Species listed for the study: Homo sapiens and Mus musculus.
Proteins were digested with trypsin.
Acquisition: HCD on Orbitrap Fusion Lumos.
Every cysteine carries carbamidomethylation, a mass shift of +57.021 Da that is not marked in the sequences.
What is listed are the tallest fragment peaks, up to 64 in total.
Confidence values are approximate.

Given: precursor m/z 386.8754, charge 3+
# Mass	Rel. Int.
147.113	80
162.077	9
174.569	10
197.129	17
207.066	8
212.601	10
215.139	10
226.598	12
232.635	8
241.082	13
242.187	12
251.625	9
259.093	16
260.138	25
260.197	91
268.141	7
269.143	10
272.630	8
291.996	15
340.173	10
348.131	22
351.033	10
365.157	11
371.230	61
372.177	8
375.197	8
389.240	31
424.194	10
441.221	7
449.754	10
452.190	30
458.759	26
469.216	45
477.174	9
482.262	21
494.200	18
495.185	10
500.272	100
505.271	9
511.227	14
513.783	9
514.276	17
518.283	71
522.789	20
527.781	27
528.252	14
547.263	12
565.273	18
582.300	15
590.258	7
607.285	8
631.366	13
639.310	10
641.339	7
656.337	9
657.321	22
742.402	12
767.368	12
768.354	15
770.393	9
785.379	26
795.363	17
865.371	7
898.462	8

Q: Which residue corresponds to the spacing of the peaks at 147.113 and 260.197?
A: The spacing comes out at 113.084. That corresponds to leucine or isoleucine (L/I), residue mass 113.084.

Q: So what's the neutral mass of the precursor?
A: 1157.604 Da, which is the difference m/z − 1.00728 multiplied by 3.

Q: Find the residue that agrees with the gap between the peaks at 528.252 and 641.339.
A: Delta = 113.087; match: leucine or isoleucine (L/I) (residue mass 113.084).

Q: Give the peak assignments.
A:
147.11 y1
241.08 internal-EE-H2O
242.19 y2-H2O
259.09 internal-EE
260.20 y2
371.23 y3-H2O
372.18 internal-ELE
389.24 y3
449.75 y7-H2O²⁺
458.76 y7²⁺
500.27 y4-H2O
511.23 b4-NH3
513.78 y8-H2O²⁺
514.28 y8-NH3²⁺
518.28 y4
522.79 y8²⁺
528.25 b4
631.37 y5
641.34 b5
742.40 y6-H2O

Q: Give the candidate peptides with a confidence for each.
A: NQRELEELK
Probability correct: 0.99